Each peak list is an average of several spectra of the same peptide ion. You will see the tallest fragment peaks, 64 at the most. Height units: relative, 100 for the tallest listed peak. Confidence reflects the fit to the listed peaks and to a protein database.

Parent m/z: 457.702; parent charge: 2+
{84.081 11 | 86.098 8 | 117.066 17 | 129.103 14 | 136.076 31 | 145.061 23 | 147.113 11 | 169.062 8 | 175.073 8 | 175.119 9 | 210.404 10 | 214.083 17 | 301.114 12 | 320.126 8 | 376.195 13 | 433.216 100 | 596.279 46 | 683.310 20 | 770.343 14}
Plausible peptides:
1) GSSSYGSGGR, very strong
Molecular formula: C35H55N13O16
Bond coverage: 6 of 9
Taxon: Homo sapiens
Marked peaks:
* 117.066 = a2
* 136.076 = imm(Y)
* 145.061 = b2
* 175.073 = internal SS
* 175.119 = y1
* 214.083 = b3-H2O
* 301.114 = b4-H2O
* 376.195 = y4
* 433.216 = y5
* 596.279 = y6
* 683.310 = y7
* 770.343 = y8

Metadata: Biological source: Homo sapiens. MS2 fragmentation method: HCD.